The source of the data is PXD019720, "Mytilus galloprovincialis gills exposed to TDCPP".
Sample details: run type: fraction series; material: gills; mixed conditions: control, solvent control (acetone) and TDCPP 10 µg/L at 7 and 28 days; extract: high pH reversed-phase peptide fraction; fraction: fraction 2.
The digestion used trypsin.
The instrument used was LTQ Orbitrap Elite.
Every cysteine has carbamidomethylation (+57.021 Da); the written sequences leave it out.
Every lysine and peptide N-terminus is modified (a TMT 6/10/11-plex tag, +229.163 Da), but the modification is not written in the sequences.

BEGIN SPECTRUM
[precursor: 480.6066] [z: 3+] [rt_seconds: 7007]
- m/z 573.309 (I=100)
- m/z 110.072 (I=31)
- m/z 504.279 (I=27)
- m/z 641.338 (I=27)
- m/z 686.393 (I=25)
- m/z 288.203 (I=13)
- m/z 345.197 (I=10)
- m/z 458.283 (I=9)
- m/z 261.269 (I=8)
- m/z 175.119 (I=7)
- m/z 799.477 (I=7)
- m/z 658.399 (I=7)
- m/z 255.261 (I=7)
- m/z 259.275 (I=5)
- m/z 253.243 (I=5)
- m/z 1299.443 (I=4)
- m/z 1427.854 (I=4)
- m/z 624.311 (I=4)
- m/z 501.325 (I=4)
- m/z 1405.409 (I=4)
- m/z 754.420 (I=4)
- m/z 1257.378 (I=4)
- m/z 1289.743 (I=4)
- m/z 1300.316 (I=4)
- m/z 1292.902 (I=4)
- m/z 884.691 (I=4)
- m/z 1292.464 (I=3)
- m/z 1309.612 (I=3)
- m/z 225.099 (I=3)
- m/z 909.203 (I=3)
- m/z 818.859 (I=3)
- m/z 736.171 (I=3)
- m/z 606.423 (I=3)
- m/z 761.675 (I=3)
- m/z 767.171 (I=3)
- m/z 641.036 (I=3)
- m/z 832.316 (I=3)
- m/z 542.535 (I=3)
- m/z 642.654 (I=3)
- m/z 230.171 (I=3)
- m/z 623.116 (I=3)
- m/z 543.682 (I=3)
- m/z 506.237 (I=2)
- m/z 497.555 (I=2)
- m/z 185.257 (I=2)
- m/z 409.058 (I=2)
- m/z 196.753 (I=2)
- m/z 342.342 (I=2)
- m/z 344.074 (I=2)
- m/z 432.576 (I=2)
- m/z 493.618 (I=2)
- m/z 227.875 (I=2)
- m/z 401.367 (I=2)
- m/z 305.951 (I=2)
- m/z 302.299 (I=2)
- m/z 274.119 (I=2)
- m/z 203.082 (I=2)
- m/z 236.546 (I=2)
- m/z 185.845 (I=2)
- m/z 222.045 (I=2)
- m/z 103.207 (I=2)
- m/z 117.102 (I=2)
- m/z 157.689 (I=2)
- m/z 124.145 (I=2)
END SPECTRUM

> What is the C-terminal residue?
R = arginine.

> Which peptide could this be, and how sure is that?
1) DLDIIHSELR: near certain

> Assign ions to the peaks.
175.119 is y1 | 288.203 is y2 | 504.279 is y4 | 641.338 is y5 | 754.420 is y6 | 345.197 is b1 | 458.283 is b2 | 573.309 is b3 | 686.393 is b4 | 799.477 is b5 | 624.311 is y5-17 | 658.399 is a4 | 225.099 is HS internal | 110.072 is imm. H | 230.171 is intact tag

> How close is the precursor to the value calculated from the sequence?
Theory gives m/z 480.6067; the error is then -0.2 ppm.